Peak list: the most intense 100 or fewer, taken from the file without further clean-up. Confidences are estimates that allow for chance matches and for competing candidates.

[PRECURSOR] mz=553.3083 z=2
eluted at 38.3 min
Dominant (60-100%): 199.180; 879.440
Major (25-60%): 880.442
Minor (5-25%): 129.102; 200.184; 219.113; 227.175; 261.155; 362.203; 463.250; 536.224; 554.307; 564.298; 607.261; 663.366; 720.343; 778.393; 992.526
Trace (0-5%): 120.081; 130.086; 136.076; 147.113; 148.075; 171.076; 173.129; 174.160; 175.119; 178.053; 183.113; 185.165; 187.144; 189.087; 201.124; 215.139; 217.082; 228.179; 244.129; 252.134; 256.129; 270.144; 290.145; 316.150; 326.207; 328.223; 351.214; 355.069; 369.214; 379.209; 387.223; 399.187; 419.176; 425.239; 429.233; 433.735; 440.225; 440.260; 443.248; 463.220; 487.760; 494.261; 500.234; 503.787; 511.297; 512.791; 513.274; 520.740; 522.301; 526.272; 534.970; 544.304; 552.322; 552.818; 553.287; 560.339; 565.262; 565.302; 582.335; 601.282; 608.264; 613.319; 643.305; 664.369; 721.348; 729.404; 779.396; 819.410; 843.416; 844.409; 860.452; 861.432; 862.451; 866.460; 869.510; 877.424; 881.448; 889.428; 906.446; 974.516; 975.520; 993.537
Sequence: IITDVTTTNK
Certainty: firm, 99%
Molecular formula: C47H84N12O18
Mass error: -0.5 ppm
Matched intensity: 70%
Bond coverage: 9 of 9
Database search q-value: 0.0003
Protein's organism: Candida albicans
Observed mass: 1104.602 Da
Marked peaks: 147.113 y1+; 261.155 y2+; 362.203 y3+; 463.250 y4+; 564.298 y5+; 663.366 y6+; 778.393 y7+; 879.440 y8+; 440.225 y8++; 992.526 y9+; 227.175 b2+; 328.223 b3+; 443.248 b4+; 129.102 y1-H2O+; 130.086 y1-NH3+; 244.129 y2-NH3+; 861.432 y8-H2O+; 974.516 y9-H2O+; 487.760 y9-H2O++; 425.239 b4-H2O+; 199.180 a2+; 544.304 precursor-H2O++; 173.129 int(VT-CO); 183.113 int(VT-H2O); 187.144 int(IT-CO); 189.087 int(TD-CO); 201.124 int(VT); 215.139 int(IT); 217.082 int(TD); 316.150 int(TDV); 429.233 int(ITDV); 200.184 a2+ iso1; 228.179 b2+ iso1; 565.302 y5+ iso1; 664.369 y6+ iso1; 779.396 y7+ iso1; 880.442 y8+ iso1; 881.448 y8+ iso2; 975.520 y9-H2O+ iso1; 993.537 y9+ iso1

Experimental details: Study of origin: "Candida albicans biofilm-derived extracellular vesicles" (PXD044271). The specimen is from Candida albicans. Protease used: trypsin. Data were collected on Q Exactive HF.